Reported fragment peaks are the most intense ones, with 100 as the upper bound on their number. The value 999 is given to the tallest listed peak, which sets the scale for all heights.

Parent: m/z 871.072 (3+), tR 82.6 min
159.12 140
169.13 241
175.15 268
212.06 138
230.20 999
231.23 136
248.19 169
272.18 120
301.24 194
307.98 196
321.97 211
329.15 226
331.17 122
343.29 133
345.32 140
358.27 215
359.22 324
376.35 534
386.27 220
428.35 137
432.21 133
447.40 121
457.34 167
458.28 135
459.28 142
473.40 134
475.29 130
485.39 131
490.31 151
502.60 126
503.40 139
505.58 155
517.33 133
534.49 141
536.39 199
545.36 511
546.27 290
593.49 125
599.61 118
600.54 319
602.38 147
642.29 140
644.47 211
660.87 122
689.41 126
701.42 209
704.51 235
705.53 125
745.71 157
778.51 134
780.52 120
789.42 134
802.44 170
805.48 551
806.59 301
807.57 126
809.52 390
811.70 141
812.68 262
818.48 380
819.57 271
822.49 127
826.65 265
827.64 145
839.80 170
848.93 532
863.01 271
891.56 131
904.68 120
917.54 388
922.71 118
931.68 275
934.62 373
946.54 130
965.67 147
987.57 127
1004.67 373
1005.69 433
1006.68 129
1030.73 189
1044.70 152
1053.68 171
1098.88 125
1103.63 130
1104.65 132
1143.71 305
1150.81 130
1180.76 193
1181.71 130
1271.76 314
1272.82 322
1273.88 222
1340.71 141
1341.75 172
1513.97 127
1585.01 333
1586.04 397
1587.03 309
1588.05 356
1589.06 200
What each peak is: [(175.15, "y1 +R"), (432.21, "y4 +VSA"), (503.40, "y5 +A"), (704.51, "y8 +GSG"), (818.48, "y9 +N"), (1004.67, "y10 +W"), (1103.63, "y11 +V"), (1271.76, "y13 +PA"), (780.52, "y15++ +QC[Carbamidomethyl]"), (359.22, "b1 +[TMT6plex]-E"), (545.36, "b2 +W"), (805.48, "b4 +PY"), (1340.71, "b8"), (485.39, "y5-H2O"), (987.57, "y10-NH3"), (517.33, "a2"), (159.12, "W immonium"), (705.53, "y8 M+1"), (806.59, "b4 M+1")]
Proposed peptide: [TMT6plex]-EWPYC[Carbamidomethyl]SQC[Carbamidomethyl]PAVWNGSGAVSAR
Confidence: secure
Mods: a TMT 6/10/11-plex tag on the N-terminus, carbamidomethylation on C5 and carbamidomethylation on C8 | Formula: C111[13C]4H168N31[15N]O34S2 | Calculated mass: 2610.1947 Da | Explained intensity: 21% | Bonds covered: 12 of 20 | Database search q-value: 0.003 | Observed mass: 2610.194 Da | Order not shown by the fragments: P3-Y4, C5-S6, Q7-C8, P9-A10, G14-G16, V18-A20

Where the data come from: Material from Homo sapiens was analysed. Protein digestion was performed with trypsin. Data were collected with HCD fragmentation on Orbitrap Fusion. The fragment scans are low resolution (about ±0.5 m/z).